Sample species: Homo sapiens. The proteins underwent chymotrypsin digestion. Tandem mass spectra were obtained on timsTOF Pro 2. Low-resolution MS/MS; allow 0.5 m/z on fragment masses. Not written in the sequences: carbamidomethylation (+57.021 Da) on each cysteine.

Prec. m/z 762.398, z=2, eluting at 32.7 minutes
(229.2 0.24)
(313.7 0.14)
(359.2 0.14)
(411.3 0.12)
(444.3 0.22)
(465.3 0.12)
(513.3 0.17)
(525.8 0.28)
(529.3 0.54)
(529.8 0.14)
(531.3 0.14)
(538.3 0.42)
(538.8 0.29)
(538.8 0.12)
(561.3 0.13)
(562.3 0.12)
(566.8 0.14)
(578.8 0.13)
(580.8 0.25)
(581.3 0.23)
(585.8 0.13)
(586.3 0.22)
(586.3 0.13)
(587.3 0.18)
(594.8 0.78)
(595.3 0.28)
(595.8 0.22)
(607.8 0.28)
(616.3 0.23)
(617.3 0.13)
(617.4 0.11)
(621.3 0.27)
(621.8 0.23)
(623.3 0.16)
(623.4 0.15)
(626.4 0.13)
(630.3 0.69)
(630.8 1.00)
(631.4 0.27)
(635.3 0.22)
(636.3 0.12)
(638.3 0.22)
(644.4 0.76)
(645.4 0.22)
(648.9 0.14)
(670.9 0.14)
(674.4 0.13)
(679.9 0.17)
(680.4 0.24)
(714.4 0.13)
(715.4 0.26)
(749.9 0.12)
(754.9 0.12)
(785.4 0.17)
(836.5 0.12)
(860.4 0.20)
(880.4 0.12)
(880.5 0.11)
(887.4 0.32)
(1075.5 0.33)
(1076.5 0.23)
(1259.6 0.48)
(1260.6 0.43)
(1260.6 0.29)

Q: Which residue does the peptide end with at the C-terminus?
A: F (phenylalanine).

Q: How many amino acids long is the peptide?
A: The peptide has 14 residues.

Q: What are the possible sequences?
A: KDTVSISESQLAVF [0.99]

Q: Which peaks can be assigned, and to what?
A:
444.3 → b4
513.3 → b5-H2O
531.3 → b5
538.3 → b10^2
594.8 → b11^2
616.3 → a6
626.4 → b6-H2O
630.3 → b12^2
644.4 → b6
645.4 → b6 13C
714.4 → b7-NH3
860.4 → b8
880.4 → y8
1075.5 → b10
1076.5 → b10 13C
1259.6 → b12
1260.6 → b12 13C

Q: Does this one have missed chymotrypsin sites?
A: 1, on the C-terminal side of L11.

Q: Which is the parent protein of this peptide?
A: Receptor-type tyrosine-protein phosphatase zeta (PTPRZ1, P23471), residues 250 to 263.

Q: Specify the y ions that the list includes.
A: y8.

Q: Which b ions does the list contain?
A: b4, b5, b6, b8, b10, b11 and b12.